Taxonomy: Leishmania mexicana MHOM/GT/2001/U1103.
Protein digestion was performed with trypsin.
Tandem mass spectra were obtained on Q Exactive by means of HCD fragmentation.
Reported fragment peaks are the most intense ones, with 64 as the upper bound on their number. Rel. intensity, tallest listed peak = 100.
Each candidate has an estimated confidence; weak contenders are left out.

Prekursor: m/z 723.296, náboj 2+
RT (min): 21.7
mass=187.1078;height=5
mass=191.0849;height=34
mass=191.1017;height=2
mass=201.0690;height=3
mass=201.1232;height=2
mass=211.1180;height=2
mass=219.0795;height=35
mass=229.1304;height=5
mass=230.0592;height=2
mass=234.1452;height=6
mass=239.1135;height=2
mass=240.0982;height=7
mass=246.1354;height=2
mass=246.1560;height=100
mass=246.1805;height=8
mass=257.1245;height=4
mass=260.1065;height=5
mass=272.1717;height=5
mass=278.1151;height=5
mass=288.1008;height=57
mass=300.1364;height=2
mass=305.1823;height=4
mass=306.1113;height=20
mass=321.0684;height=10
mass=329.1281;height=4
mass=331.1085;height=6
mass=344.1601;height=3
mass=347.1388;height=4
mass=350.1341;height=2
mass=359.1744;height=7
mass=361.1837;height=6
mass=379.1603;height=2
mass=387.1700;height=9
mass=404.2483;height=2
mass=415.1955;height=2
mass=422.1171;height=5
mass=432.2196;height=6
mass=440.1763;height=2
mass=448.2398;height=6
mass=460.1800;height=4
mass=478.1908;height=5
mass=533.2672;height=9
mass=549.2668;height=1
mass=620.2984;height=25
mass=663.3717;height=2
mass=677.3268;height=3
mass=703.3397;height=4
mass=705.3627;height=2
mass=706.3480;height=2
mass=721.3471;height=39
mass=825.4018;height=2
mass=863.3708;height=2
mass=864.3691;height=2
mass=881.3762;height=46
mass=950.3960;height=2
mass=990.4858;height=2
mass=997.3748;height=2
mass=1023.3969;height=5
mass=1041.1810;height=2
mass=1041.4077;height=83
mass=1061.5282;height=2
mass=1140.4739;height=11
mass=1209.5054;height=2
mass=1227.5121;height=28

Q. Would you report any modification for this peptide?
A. Yes, modified as follows: carbamidomethylation on C5 and carbamidomethylation on C6.

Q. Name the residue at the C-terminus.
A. Residue: arginine (R).

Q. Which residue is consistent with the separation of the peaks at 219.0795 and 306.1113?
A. The spacing comes out at 87.0318. That corresponds to serine (S), residue mass 87.0320.

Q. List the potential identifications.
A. SMSVC[Carbamidomethyl]C[Carbamidomethyl]TSTADAR
Match probability: 0.99
Next best: none found

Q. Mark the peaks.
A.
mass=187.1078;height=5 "int SV"
mass=191.0849;height=34 "a2"
mass=191.1017;height=2 "unassigned"
mass=201.0690;height=3 "b2-H2O"
mass=201.1232;height=2 "unassigned"
mass=211.1180;height=2 "unassigned"
mass=219.0795;height=35 "b2"
mass=229.1304;height=5 "y2-NH3"
mass=230.0592;height=2 "unassigned"
mass=234.1452;height=6 "unassigned"
mass=239.1135;height=2 "unassigned"
mass=240.0982;height=7 "unassigned"
mass=246.1354;height=2 "unassigned"
mass=246.1560;height=100 "y2"
mass=246.1805;height=8 "unassigned"
mass=257.1245;height=4 "unassigned"
mass=260.1065;height=5 "int VC[Carbamidomethyl]"
mass=272.1717;height=5 "unassigned"
mass=278.1151;height=5 "a3"
mass=288.1008;height=57 "b3-H2O"
mass=300.1364;height=2 "unassigned"
mass=305.1823;height=4 "unassigned"
mass=306.1113;height=20 "b3"
mass=321.0684;height=10 "int C[Carbamidomethyl]C[Carbamidomethyl]"
mass=329.1281;height=4 "int SVC[Carbamidomethyl]-H2O"
mass=331.1085;height=6 "unassigned"
mass=344.1601;height=3 "y3-NH3"
mass=347.1388;height=4 "int SVC[Carbamidomethyl]"
mass=350.1341;height=2 "unassigned"
mass=359.1744;height=7 "unassigned"
mass=361.1837;height=6 "y3"
mass=379.1603;height=2 "unassigned"
mass=387.1700;height=9 "b4-H2O"
mass=404.2483;height=2 "unassigned"
mass=415.1955;height=2 "y4-NH3"
mass=422.1171;height=5 "int C[Carbamidomethyl]C[Carbamidomethyl]T"
mass=432.2196;height=6 "y4"
mass=440.1763;height=2 "unassigned"
mass=448.2398;height=6 "unassigned"
mass=460.1800;height=4 "unassigned"
mass=478.1908;height=5 "unassigned"
mass=533.2672;height=9 "y5"
mass=549.2668;height=1 "unassigned"
mass=620.2984;height=25 "y6"
mass=663.3717;height=2 "unassigned"
mass=677.3268;height=3 "unassigned"
mass=703.3397;height=4 "y7-H2O"
mass=705.3627;height=2 "unassigned"
mass=706.3480;height=2 "unassigned"
mass=721.3471;height=39 "y7"
mass=825.4018;height=2 "unassigned"
mass=863.3708;height=2 "y8-H2O"
mass=864.3691;height=2 "unassigned"
mass=881.3762;height=46 "y8"
mass=950.3960;height=2 "unassigned"
mass=990.4858;height=2 "unassigned"
mass=997.3748;height=2 "unassigned"
mass=1023.3969;height=5 "y9-H2O"
mass=1041.1810;height=2 "unassigned"
mass=1041.4077;height=83 "y9"
mass=1061.5282;height=2 "unassigned"
mass=1140.4739;height=11 "y10"
mass=1209.5054;height=2 "y11-H2O"
mass=1227.5121;height=28 "y11"

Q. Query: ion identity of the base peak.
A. Identity of m/z 246.1560: y2 - the last 2 residues (AR), charge 1+.

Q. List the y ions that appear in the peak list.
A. y2, y3, y4, y5, y6, y7, y8, y9, y10 and y11.

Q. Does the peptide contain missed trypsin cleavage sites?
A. Count: 0.

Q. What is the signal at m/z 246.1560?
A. Ion y2 is the peak at m/z 246.1560: the last 2 residues (AR), charge 1+.